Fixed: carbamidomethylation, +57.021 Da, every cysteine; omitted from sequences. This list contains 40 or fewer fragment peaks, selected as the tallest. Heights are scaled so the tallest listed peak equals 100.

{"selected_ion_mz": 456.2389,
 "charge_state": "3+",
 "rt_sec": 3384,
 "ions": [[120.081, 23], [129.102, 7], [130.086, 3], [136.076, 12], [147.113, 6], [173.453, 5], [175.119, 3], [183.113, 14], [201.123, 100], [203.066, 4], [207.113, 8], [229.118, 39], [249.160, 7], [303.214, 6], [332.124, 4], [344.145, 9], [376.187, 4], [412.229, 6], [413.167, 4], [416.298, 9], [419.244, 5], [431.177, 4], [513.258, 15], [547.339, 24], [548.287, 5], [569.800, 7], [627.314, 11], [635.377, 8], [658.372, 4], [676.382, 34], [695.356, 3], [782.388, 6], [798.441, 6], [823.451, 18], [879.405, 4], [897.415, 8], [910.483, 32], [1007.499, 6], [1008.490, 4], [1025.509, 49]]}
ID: IDIDSFEMLRK
Assignment confidence: confident, 99%
Formula: C60H99N15O19S
Calculated monoisotopic mass: 1365.6962 Da
Bonds covered: 10 of 10
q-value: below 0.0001
Protein: KilA-N DNA-binding domain-containing protein (SMUL_2561, A0AA86AQ37)
Residues: 282-292
Measured neutral mass: 1365.695 Da
Order taken from the database: none
Explained peaks:
y_1+: 147.113
y_2+: 303.214
y_3+: 416.298
y_4+: 547.339
y_5+: 676.382
y_6+: 823.451
y_6++: 412.229
y_7+: 910.483
y_8+: 1025.509
y_8++: 513.258
y_9++: 569.800
y_10++: 627.314
b_2+: 229.118
y_1-H2O+: 129.102
y_1-NH3+: 130.086
y_5-H2O+: 658.372
y_8-H2O+: 1007.499
y_8-NH3+: 1008.490
a_2+: 201.123
int. DS: 203.066
int. DID: 344.145
int. DIDS: 431.177
imm F: 120.081

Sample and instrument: The study covers Sulfurospirillum multivorans and Sulfurospirillum cavolei NBRC 109482. Experimental condition: material: cells; extract: crude extract, short SDS gel cleanup. The digesting enzyme was trypsin. The instrument in this experiment was Orbitrap Fusion; ions were fragmented by HCD.